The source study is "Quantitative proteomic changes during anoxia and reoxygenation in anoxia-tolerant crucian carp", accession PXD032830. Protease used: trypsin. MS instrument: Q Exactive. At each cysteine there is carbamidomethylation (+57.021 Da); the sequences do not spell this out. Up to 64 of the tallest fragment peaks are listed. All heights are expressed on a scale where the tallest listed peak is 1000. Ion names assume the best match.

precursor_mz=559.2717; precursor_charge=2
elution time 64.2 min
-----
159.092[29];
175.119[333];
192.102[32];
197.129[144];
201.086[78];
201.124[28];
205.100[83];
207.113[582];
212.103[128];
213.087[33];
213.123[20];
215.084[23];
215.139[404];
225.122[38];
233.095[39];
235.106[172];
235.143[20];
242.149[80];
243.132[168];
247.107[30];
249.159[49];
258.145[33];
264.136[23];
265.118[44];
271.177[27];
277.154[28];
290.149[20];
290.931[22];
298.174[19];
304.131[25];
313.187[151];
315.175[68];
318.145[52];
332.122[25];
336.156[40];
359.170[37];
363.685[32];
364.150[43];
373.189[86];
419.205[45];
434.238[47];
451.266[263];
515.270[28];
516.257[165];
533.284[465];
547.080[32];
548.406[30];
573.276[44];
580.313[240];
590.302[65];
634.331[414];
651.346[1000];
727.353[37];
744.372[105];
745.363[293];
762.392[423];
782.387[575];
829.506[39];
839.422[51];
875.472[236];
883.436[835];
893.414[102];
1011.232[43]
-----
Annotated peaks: {"175.119": "y1", "451.266": "y3", "580.313": "y4", "651.346": "y5", "782.387": "y6", "883.436": "y7", "235.106": "b2", "336.156": "b3", "271.177": "y2-NH3", "434.238": "y3-NH3", "318.145": "b3-H2O", "207.113": "a2", "201.086": "int(AE)", "205.100": "int(TM-CO)", "215.084": "int(TM-H2O)", "233.095": "int(TM)", "247.107": "int(YT-H2O)", "249.159": "int(YL-CO)", "265.118": "int(YT)", "277.154": "int(YL)", "304.131": "int(TMA)", "364.150": "int(AEY)"}
Ranking:
1) AYTMAEYLR (99%)
Modified residues: none
Precursor mass error: +1.3 ppm
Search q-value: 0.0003
Measured neutral mass: 1116.529 Da
Residues whose order the peaks leave open: A1-Y2, Y7-L8